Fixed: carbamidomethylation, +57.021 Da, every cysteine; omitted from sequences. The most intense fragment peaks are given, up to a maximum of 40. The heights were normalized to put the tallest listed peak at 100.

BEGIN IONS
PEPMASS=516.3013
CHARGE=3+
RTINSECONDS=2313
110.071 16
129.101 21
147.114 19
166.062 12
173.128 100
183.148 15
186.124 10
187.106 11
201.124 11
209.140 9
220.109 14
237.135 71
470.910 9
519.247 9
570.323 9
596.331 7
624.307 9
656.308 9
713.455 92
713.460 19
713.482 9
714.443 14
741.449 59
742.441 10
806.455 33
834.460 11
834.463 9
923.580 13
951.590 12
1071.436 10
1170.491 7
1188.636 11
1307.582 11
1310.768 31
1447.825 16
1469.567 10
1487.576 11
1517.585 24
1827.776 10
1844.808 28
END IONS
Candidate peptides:
* VHSS[+27.9949]GKPIPASVVLK 0.15
* VHS[+27.9949]SGKPIPASVVLK 0.15
* VHSSGKPIPAS[+27.9949]VVLK 0.10
Identified fragments (top candidate): 110.071 is immonium H | 129.101 is y1-H2O | 147.114 is y1 | 209.140 is a2 | 237.135 is b2 | 624.307 is b6 | 713.455 is y7 | 1188.636 is b12 | 1310.768 is y13 | 1447.825 is y14

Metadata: Organisms in this study: Pan troglodytes and Pongo pygmaeus. Experimental condition: material: sperm cells. Digestion was done with trypsin. Spectra from Orbitrap Fusion.